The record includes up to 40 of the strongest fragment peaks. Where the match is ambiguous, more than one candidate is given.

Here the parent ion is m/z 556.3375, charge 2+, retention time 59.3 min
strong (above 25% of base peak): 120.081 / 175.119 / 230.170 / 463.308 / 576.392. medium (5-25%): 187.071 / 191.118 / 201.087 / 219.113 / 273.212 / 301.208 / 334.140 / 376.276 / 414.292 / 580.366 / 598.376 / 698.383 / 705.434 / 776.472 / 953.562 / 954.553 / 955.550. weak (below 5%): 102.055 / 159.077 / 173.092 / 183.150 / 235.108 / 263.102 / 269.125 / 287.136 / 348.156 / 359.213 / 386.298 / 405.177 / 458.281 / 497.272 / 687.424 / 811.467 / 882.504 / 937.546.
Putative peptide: [TMT6plex]-ALPSPIER
How sure: 98%
PTMs: a TMT 6/10/11-plex tag on the N-terminus | Molecular formula: C47[13C]4H87N12[15N]O14 | Calculated monoisotopic mass: 1110.6600 Da | Error: +0.4 ppm | Intensity explained: 29% | Cleavages seen: 4 of 7 | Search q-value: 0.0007 | Order taken from the database: P3-S4, P5-E7
Peak annotations: 102.06 imm(E), 175.12 y1, 230.17 cleaved tag, 273.21 a1, 287.14 y2-NH3, 301.21 b1, 386.30 a2, 414.29 b2, 497.27 y4-NH3, 580.37 b4-H2O, 598.38 b4, 698.38 y6, 811.47 y7

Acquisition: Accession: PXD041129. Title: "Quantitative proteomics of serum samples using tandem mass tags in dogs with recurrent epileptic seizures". The biological source of the sample is Canis lupus. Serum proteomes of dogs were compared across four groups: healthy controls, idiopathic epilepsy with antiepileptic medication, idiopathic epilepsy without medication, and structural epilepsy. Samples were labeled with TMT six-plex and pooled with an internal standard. Recorded for this sample: material: serum. Proteins were subjected to digestion with trypsin. Analysis was carried out on Q Exactive.